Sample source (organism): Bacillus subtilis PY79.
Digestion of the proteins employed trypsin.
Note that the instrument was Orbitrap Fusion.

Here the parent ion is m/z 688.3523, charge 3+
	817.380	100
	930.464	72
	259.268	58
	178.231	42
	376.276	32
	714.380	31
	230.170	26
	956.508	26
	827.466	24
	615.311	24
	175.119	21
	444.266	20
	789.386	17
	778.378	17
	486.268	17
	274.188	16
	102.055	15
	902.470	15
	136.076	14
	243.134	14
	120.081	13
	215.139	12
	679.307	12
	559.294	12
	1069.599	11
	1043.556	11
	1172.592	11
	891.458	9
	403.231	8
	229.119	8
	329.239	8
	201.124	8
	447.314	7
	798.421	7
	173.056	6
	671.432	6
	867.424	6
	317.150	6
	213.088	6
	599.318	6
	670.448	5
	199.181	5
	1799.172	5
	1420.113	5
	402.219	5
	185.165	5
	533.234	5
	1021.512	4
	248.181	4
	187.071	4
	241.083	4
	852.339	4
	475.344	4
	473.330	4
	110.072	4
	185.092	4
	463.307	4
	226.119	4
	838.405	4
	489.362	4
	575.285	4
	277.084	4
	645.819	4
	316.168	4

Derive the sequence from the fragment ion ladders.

Precursor m/z 688.3523, charge 3+, neutral mass 2062.035 Da.

The y series is read from the C-terminus and starts from water plus a proton (19.018):
y1 175.119: +156.101 = R
y2 274.188: +99.069 = V
y3 403.231: +129.043 = E
y5 679.307: +276.076 = tentatively E + M(+15.99), order unknown
y6 778.378: +99.071 = V
y7 891.458: +113.080 = L/I
From the last y ion up to MH+: 1171.58 = a gap, left open

Here is the b series, read from the N-terminus and starting from a proton (1.007):
b1 329.239: +328.232 = V with the terminal +229.16
b2 444.266: +115.027 = D
b3 559.294: +115.028 = D
b5 817.380: +258.086 = maybe E + E
b6 930.464: +113.084 = L/I
b7 1043.556: +113.092 = L/I
b8 1172.592: +129.036 = E

From these steps alone: (tmt)-VDD{258.086}LLELV{276.076}EVR. Any L could be I.

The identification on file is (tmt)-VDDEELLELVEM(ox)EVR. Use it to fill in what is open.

Gap 258.086 -> EE (258.085)
Gap 276.076 -> EM(ox) (276.078)
The whole peptide comes to 2062.034 Da, against 2062.035 measured.

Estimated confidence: 99%
What each peak is: 175.12 -> y1 | 274.19 -> y2 | 403.23 -> y3 | 679.31 -> y5 | 778.38 -> y6 | 891.46 -> y7 | 329.24 -> b1 | 444.27 -> b2 | 559.29 -> b3 | 817.38 -> b5 | 930.46 -> b6 | 1043.56 -> b7 | 1172.59 -> b8 | 486.27 -> y4-CH4SO | 615.31 -> y5-CH4SO | 714.38 -> y6-CH4SO | 827.47 -> y7-CH4SO | 956.51 -> y8-CH4SO | 789.39 -> a5 | 902.47 -> a6 | 102.06 -> imm E | 230.17 -> intact tag